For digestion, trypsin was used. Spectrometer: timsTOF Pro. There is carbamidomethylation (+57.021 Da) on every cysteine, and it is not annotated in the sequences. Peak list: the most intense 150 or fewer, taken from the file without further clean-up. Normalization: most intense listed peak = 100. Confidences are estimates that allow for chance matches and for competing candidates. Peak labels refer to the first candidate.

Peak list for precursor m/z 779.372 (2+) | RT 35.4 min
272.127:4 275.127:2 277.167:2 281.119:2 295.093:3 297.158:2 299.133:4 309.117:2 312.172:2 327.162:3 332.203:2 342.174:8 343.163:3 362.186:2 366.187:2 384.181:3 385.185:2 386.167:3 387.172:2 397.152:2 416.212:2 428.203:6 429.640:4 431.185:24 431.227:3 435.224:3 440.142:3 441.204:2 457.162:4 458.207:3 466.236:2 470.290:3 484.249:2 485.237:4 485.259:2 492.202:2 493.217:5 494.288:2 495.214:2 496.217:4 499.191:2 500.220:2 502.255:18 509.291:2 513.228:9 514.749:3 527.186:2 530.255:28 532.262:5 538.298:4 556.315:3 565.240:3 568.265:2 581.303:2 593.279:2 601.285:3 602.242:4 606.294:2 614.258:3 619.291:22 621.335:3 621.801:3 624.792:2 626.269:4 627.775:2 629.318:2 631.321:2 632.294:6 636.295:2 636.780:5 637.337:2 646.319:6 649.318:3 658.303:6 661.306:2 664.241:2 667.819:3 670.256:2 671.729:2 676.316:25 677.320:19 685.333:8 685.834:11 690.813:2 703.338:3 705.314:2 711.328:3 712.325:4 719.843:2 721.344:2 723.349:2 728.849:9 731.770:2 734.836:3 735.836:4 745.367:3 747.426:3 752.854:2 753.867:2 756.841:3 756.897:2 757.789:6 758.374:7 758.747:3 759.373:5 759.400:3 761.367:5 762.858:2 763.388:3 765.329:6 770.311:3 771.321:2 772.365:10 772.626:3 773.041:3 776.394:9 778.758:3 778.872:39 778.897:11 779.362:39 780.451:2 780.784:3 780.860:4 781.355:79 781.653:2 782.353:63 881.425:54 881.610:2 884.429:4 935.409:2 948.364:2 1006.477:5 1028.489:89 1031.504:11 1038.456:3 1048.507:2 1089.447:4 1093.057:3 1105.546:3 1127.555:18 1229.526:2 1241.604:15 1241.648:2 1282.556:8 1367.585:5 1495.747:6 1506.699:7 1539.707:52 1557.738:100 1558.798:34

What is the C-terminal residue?
R, arginine.

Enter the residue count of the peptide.
Length: 13 residues.

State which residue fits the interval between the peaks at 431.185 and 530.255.
Observed 99.070, residue mass 99.068, matched to valine (V).

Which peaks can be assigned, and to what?
312.172 y2, 532.262 y4, 619.291 y5, 881.425 y7, 1028.489 y8, 514.749 y8++, 1127.555 y9, 1241.604 y10, 685.333 y11++, 728.849 y12++, 431.185 b4, 530.255 b5, 776.394 b7, 458.207 y3-NH3, 601.285 y5-H2O, 765.329 y6-NH3, 719.843 y12-H2O++, 299.133 b3-H2O, 513.228 b5-NH3, 758.374 b7-H2O, 1229.526 b11-NH3, 1557.738 p, 342.174 int QNV, 685.834 y11++ isotope, 759.373 b7-H2O isotope

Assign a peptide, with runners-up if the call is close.
#1 TSQNVFVYSGYHR (prob. 99%)

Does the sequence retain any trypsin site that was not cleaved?
Zero.

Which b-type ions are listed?
b4, b5 and b7.

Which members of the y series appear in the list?
y2, y4, y5, y7, y8, y9, y10, y11 and y12.

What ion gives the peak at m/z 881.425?
What appears at m/z 881.425 is y7, namely the last 7 residues (VYSGYHR), charge 1+.